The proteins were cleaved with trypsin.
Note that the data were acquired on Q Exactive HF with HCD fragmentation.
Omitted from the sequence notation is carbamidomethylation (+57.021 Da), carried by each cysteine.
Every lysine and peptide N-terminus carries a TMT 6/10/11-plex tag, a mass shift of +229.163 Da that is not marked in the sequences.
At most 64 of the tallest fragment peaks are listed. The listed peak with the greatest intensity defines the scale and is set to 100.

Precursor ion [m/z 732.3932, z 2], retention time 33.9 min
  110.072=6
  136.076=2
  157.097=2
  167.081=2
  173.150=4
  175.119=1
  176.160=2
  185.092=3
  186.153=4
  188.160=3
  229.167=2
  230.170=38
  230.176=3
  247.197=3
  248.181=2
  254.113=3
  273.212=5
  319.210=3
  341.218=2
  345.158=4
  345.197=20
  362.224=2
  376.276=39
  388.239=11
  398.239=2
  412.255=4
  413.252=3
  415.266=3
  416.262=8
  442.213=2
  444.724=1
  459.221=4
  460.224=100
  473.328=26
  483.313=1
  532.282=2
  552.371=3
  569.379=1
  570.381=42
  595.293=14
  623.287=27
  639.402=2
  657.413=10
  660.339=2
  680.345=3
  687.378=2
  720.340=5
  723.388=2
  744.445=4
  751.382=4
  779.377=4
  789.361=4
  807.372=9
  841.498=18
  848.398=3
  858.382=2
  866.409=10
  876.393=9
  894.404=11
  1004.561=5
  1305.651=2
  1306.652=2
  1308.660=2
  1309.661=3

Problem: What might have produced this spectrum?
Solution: DDYPSSPPK
Conf.: 99%

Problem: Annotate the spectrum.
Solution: {"136.076": "imm. Y", "157.097": "internal PS-CO", "167.081": "internal PS-H2O", "185.092": "internal PS", "230.170": "intact tag", "345.197": "b1", "376.276": "y1", "442.213": "b2-H2O", "460.224": "b2", "473.328": "y2", "552.371": "y3-H2O", "570.381": "y3", "595.293": "a3", "623.287": "b3", "639.402": "y4-H2O", "657.413": "y4", "720.340": "b4", "723.388": "precursor-H2O^2+", "744.445": "y5", "779.377": "a5", "789.361": "b5-H2O", "807.372": "b5", "841.498": "y6", "866.409": "a6", "876.393": "b6-H2O", "894.404": "b6", "1004.561": "y7"}

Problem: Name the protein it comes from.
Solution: SUMO-conjugating enzyme UBC9 (UBE2I, P63279), residues 66 to 74.

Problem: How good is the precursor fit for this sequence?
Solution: Error in ppm: +0.6 (calculated m/z 732.3928).